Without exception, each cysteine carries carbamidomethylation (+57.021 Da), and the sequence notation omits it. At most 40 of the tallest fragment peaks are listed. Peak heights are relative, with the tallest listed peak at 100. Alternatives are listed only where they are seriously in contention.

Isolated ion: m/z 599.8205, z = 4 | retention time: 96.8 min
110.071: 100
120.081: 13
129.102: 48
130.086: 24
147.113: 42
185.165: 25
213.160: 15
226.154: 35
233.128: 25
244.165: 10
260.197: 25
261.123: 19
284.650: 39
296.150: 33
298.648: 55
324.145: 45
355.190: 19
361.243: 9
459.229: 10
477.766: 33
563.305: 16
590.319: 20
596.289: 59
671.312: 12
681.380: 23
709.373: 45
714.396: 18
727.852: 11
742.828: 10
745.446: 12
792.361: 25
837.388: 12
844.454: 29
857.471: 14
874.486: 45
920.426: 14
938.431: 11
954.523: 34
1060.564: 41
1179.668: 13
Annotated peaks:
147.113 → y1
260.197 → y2
857.471 → y8
954.523 → y9
477.766 → y9²⁺
1179.668 → y11
714.396 → y13²⁺
844.454 → y15²⁺
563.305 → y15³⁺
459.229 → b4
596.289 → b5
298.648 → b5²⁺
709.373 → b6
355.190 → b6²⁺
129.102 → y1-H2O
130.086 → y1-NH3
681.380 → a6
185.165 → VI-CO internal
213.160 → VI internal
226.154 → PK internal
233.128 → PY-CO internal
261.123 → PY internal
110.071 → imm. H
120.081 → imm. F
Likeliest peptide: RSQSHLPYFTPKPPQDSAVIK
Confidence in the match: fairly high
Close rivals: n/a
PTMs: none
Formula: C109H170N30O31
Monoisotopic mass: 2395.2648 Da
Bond coverage: 9 of 20
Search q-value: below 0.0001
Taxon: Homo sapiens

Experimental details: Sample species: Homo sapiens. Recorded for this sample: material: brain; extract: sarkosyl-insoluble fraction; clinical group: Parkinson's disease; method: label-free LC-MS/MS, Q Exactive Plus. Digested with trypsin. The peptide ions were fragmented by HCD.